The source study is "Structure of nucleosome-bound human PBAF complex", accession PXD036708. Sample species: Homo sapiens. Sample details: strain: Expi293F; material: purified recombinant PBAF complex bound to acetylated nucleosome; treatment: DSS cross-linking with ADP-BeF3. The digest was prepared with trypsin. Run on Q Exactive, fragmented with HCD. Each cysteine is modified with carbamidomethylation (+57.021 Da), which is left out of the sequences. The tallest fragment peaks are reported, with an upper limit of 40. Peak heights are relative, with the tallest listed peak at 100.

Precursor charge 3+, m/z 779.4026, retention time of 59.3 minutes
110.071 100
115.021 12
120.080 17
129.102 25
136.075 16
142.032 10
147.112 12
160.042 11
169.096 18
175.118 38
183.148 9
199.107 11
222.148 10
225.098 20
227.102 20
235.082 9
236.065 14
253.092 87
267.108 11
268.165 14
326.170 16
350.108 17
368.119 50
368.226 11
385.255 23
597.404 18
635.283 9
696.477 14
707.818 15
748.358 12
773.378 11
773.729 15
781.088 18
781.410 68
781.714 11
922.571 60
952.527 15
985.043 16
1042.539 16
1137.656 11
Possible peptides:
* DHDPAVIHENASQPEVLVPIR [99%]
Mods: none
Elemental formula: C102H162N30O33
Explained intensity: 69%
Cleavages seen: 10 of 20
Protein's organism: Homo sapiens
Neutral mass: 2335.186 Da
Residues whose order the peaks leave open: D1-H2, P4-V6, H8-A11, S12-Q13, P14-E15, L17-V18, P19-I20
Assigned peaks:
175.12  y1
385.26  y3
597.40  y5
696.48  y6
922.57  y8
1137.66  y10
985.04  y18(2+)
253.09  b2
368.12  b3
635.28  b6
748.36  b7
707.82  b13(2+)
368.23  y3-17
235.08  b2-18
350.11  b3-18
225.10  a2
773.73  precursor-17(3+)
169.10  PA internal
199.11  PE-28 internal
227.10  PE internal
267.11  HE internal
268.17  PAV internal
326.17  PEV internal
110.07  imm. H